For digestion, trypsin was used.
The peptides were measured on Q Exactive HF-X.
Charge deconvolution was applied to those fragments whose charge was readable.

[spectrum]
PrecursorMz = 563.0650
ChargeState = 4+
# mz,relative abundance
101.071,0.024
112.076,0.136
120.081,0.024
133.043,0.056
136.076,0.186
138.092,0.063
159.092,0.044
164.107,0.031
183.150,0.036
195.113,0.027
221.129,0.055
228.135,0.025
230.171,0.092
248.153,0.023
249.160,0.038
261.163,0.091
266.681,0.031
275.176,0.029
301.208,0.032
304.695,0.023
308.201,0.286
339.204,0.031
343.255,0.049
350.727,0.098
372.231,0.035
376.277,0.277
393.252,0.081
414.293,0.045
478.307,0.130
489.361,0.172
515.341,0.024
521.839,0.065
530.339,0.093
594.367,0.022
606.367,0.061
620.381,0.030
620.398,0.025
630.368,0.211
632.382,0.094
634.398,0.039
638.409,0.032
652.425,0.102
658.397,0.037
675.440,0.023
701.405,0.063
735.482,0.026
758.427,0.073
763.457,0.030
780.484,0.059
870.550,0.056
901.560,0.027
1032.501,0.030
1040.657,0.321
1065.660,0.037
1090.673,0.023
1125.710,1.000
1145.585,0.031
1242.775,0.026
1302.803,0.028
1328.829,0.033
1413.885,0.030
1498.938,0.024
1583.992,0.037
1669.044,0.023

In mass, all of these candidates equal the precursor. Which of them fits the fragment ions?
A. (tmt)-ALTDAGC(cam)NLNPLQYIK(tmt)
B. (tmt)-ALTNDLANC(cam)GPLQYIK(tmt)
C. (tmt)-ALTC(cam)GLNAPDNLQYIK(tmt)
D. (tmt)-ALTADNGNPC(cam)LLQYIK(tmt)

Option: A; peptide: (tmt)-ALTDAGC(cam)NLNPLQYIK(tmt). Matched b and y fragment ions: 12 for A, 7 for B, 7 for C and 9 for D.

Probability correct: 0.99
Explained peaks: 376.277 y1 +K(tmt); 489.361 y2 +I; 652.425 y3 +Y; 780.484 y4 +Q; 301.208 b1 +(tmt)-A; 414.293 b2 +L; 515.341 b3 +T; 630.368 b4 +D; 701.405 b5 +A; 758.427 b6 +G; 1032.501 b8 +C(cam)N; 1145.585 b9 +L; 763.457 y4-NH3; 339.204 int. PLQ; 101.071 imm(Q); 133.043 imm(C(cam)); 136.076 imm(Y); 230.171 tag ion